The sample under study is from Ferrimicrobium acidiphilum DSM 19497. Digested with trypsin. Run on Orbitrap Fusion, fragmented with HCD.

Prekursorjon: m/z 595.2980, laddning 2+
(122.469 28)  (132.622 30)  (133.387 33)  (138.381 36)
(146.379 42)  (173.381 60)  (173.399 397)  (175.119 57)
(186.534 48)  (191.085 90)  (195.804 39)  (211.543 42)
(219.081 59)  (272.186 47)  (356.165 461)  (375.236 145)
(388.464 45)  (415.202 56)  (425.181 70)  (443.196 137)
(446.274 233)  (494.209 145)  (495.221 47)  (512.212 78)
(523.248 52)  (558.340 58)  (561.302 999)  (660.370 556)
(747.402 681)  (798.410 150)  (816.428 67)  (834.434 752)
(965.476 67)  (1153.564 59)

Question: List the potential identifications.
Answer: [Gln->pyro-Glu]-QLMSSVDASLR
Chance of being right: 0.99
Alternative assignments: none in contention

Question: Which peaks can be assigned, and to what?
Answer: 175.12 y1; 191.09 int MS-CO; 219.08 int MS; 356.17 b3; 375.24 y3; 415.20 a4; 443.20 b4; 446.27 y4; 561.30 y5; 660.37 y6; 747.40 y7; 816.43 y8-H2O; 834.43 y8; 965.48 y9

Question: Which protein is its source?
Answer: histidine kinase (mprB, A0A0D8FXP7), residues 33 to 43.

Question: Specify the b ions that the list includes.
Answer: b3 and b4.